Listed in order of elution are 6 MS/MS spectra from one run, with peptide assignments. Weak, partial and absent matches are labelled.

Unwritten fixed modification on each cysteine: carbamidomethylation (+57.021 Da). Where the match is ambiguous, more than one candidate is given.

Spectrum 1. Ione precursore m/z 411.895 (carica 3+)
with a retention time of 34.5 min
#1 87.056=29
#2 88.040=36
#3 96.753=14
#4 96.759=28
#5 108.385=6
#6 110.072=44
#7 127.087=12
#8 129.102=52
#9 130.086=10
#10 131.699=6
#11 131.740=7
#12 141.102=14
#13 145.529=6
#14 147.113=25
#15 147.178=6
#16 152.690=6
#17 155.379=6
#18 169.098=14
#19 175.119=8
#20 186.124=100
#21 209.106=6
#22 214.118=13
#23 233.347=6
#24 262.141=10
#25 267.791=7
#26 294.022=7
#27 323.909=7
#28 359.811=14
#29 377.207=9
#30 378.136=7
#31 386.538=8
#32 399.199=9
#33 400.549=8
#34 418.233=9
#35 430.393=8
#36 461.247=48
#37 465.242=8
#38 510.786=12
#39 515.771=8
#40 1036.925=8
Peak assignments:
147.113,y1 +K
262.141,y2 +D
399.199,y3 +H
461.247,y8^2
510.786,y9^2 +V
214.118,b2 +NV
129.102,y1-H2O
130.086,y1-NH3
87.056,a1
186.124,a2
88.040,immonium D
110.072,immonium H
Putative peptide: NVVSHAVKHDK 0.85; or other 0.15

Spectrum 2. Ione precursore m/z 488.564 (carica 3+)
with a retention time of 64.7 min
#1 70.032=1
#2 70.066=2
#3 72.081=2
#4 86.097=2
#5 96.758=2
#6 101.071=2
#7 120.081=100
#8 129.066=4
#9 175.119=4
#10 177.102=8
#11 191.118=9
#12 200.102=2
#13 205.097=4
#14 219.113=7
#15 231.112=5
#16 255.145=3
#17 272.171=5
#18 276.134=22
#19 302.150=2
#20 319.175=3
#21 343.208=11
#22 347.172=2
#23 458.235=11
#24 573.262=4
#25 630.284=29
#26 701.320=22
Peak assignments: no assignments
Putative peptide: unidentified

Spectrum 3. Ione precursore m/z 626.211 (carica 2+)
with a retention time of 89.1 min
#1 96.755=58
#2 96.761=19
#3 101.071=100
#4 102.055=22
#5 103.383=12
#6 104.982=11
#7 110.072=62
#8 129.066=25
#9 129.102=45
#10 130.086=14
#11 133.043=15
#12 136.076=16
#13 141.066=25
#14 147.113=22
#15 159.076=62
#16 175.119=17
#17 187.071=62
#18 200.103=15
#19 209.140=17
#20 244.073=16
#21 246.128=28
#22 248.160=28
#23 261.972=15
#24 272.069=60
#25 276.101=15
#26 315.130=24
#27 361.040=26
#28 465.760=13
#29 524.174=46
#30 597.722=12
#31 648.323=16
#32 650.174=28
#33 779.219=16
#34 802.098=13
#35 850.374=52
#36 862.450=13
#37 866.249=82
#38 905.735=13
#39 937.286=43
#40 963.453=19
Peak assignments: no assignments
Putative peptide: no confident match

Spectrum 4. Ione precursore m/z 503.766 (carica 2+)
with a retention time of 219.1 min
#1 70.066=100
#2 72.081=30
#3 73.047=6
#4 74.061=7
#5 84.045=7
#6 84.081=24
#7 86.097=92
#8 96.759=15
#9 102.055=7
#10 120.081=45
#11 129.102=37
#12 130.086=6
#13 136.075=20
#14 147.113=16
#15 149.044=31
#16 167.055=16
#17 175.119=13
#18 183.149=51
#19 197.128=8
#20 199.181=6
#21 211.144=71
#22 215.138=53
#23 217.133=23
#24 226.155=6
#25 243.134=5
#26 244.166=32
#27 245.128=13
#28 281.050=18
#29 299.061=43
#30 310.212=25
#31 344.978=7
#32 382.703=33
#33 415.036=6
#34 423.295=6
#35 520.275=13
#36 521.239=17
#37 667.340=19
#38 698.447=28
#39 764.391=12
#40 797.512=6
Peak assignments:
147.113,y1 +K
244.166,y2 +P
520.275,y4 +FE
667.340,y5 +F
764.391,y6 +P
382.703,y6^2
243.134,b2 +EL
129.102,y1-H2O
130.086,y1-NH3
226.155,y2-H2O
102.055,a1
215.138,a2
183.149,internal LP-CO
211.144,internal LP
217.133,internal PF-CO
245.128,internal PF
521.239,internal PFFE
70.066,immonium P
84.045,immonium E-H2O
84.081,immonium K-NH3
86.097,immonium L/I
120.081,immonium F
Putative peptide: ELPFFEPK 0.85; or other 0.15

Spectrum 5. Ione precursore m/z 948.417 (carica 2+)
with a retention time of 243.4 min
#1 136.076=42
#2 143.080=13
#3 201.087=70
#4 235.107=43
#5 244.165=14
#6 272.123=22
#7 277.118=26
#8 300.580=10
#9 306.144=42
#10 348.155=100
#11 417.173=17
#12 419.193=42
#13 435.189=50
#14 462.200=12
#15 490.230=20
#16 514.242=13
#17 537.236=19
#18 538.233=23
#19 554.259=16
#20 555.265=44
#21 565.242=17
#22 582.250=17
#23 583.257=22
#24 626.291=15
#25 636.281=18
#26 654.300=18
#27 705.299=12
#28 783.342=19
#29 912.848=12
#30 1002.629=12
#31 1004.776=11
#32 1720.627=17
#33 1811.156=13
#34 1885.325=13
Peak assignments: no assignments
Putative peptide: no peptide assigned

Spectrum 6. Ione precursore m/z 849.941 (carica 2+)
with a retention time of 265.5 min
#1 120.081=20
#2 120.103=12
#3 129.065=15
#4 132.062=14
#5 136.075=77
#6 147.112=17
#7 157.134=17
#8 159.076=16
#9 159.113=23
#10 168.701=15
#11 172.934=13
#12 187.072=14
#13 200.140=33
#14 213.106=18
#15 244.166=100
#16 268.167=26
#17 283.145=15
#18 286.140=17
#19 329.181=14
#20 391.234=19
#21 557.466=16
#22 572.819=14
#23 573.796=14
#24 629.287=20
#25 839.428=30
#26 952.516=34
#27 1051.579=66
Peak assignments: no assignments
Putative peptide: no reliable match

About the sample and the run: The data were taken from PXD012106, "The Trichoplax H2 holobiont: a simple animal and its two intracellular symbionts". The sample was taken from Trichoplax sp. H2. Digest: trypsin. Instrument: Q Exactive, HCD.